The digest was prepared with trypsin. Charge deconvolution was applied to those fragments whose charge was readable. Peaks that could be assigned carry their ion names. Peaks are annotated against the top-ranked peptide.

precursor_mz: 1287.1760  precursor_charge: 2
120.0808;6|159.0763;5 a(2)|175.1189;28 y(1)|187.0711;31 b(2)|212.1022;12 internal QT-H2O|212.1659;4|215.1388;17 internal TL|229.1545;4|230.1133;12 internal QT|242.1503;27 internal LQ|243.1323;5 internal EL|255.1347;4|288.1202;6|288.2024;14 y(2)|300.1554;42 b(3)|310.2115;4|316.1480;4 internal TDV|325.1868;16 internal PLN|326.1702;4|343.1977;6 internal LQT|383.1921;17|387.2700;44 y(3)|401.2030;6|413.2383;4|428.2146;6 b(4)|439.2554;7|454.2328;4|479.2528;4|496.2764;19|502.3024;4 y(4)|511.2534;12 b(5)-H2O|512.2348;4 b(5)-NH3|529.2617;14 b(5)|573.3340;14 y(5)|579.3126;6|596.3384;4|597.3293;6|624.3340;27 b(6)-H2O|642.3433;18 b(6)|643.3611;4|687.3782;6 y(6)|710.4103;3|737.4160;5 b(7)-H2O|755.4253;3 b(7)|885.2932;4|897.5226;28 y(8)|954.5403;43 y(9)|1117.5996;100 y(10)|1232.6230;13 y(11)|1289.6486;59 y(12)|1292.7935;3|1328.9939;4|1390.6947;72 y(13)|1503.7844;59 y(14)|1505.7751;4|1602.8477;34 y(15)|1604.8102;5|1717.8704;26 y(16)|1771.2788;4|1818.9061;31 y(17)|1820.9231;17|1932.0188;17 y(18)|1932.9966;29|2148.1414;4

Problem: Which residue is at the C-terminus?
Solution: Arginine, symbol R.

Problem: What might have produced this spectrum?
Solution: GELQTLITDVLTGDYGPLNADVIR, 0.99

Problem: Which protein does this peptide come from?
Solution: Condensin complex subunit 3 isoform X1 (LOC118274883, A0A9R0DT66, Spodoptera frugiperda), residues 422 to 445.

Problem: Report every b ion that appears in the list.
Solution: b2, b3, b4, b5, b6 and b7.